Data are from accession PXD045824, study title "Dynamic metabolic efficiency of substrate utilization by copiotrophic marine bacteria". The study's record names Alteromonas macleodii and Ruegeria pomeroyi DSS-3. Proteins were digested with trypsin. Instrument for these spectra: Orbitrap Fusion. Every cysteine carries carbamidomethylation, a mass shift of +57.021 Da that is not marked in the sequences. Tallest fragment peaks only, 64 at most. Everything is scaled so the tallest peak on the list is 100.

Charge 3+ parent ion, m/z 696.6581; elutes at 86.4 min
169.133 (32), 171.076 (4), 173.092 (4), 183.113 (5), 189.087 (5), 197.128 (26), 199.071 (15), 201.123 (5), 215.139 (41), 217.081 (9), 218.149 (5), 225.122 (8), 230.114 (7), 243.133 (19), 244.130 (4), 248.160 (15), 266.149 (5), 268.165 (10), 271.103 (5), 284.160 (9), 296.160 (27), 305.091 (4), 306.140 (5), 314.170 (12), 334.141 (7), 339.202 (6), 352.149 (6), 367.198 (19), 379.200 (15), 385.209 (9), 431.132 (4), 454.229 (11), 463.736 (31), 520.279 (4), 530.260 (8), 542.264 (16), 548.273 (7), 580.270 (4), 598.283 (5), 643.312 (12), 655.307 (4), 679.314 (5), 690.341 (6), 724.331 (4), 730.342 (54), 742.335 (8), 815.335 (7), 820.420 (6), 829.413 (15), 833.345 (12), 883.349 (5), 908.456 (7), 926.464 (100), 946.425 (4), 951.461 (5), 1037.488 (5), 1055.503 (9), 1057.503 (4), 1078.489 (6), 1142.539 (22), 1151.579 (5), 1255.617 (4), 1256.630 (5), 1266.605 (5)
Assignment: ELAASGSGCLSEPVSTYMTK (99%)
Modifications: only the fixed ones | Chemical formula: C87H142N22O33S2 | Precursor error: -1.3 ppm | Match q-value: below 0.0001 | Protein match: CBS domain protein (SPO2201, Q5LRC8) | Protein positions: 60-79 | Protein's organism: Ruegeria pomeroyi | Neutral mass: 2086.952 Da | Residues whose order the peaks leave open: E1-L2, S5-C9, T19-K20
Explained peaks: internal PV-CO 169.133; internal ST-H2O 171.076; internal LS-H2O 183.113; internal ST 189.087; internal PV 197.128; internal SE-H2O 199.071; internal LS 201.123; a2 215.139; internal SE 217.081; b2-H2O 225.122; internal AAS 230.114; b2 243.133; y2 248.160; internal PVS-H2O 266.149; internal PVS 284.160; b3-H2O 296.160; internal SGC 305.091; b3 314.170; internal STY-H2O 334.141; internal STY 352.149; b4-H2O 367.198; y3 379.200; b4 385.209; b5-H2O 454.229; y8(2+) 463.736; y4 542.264; internal PVSTY 548.273; b7-H2O 598.283; y5 643.312; b8-H2O 655.307; internal PVSTYM 679.314; y6 730.342; b9-H2O 815.335; y7 829.413; b9 833.345; y8-H2O 908.456; y8 926.464; b10 946.425; y9-H2O 1037.488; y9 1055.503; y10 1142.539; y11 1255.617; y11+i 1256.630